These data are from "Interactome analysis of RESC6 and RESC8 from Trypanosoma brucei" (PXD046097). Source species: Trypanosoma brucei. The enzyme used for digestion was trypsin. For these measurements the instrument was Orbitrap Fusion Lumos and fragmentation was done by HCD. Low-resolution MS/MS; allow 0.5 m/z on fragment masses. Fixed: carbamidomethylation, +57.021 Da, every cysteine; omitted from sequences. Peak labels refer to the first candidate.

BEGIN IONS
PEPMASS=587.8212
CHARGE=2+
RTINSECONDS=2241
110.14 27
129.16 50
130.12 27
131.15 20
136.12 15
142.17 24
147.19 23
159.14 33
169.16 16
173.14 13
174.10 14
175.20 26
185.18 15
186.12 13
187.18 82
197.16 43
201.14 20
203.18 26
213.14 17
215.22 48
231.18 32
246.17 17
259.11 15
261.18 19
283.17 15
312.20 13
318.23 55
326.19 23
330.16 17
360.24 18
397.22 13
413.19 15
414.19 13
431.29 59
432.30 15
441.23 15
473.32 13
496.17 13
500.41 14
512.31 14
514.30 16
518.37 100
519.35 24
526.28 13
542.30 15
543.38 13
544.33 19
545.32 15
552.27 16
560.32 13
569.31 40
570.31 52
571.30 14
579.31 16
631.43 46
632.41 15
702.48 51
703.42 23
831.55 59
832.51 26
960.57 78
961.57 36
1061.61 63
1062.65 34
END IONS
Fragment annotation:
- y1-H2O, 129.16
- y1, 147.19
- a2, 187.18
- b2-H2O, 197.16
- b2, 215.22
- y2, 261.18
- y3, 318.23
- b3-H2O, 326.19
- y4, 431.29
- y4 M+1, 432.30
- b4, 473.32
- y5, 518.37
- y5 M+1, 519.35
- b5-H2O, 526.28
- b5, 544.33
- y6, 631.43
- y6 M+1, 632.41
- y7, 702.48
- y7 M+1, 703.42
- y8, 831.55
- y8 M+1, 832.51
- y9, 960.57
- y9 M+1, 961.57
- y10, 1061.61
- y10 M+1, 1062.65
Leading candidate: ITEEAISLGNK
Chance of being right: 0.99
Formula: C50H87N13O19
Theoretical neutral mass: 1173.6241 Da
Bonds covered: 10 of 10
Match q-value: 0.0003